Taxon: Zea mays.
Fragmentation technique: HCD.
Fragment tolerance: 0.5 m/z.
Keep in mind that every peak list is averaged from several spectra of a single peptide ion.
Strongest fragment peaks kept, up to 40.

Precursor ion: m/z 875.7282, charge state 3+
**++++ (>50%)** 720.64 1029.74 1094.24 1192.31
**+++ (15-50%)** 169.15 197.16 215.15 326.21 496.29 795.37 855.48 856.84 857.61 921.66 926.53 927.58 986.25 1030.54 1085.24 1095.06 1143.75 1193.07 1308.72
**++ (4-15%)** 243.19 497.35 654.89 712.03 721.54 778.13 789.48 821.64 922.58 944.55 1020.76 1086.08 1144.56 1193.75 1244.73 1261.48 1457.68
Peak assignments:
496.29 → y4
855.48 → y7 +PFD
926.53 → y8 +A
720.64 → y12 2+
778.13 → y13 2+ +D
821.64 → y14 2+ +S
856.84 → y15 2+ +A
921.66 → y16 2+ +E
986.25 → y17 2+ +E
1029.74 → y18 2+ +S
1094.24 → y19 2+ +E
1143.75 → y20 2+ +V
1192.31 → y21 2+ +P
795.37 → y21 3+
243.19 → b2 +IE
1020.76 → y18-H2O 2+
1085.24 → y19-H2O 2+
215.15 → a2
497.35 → y4 isotope
927.58 → y8 isotope
Likeliest peptide: IEPVESEEASDQRNDAPFDYSAR
How sure: almost certain, 99%
Monoisotopic mass: 2624.1627 Da
Explained intensity: 67%
Cleavages seen: 13 of 22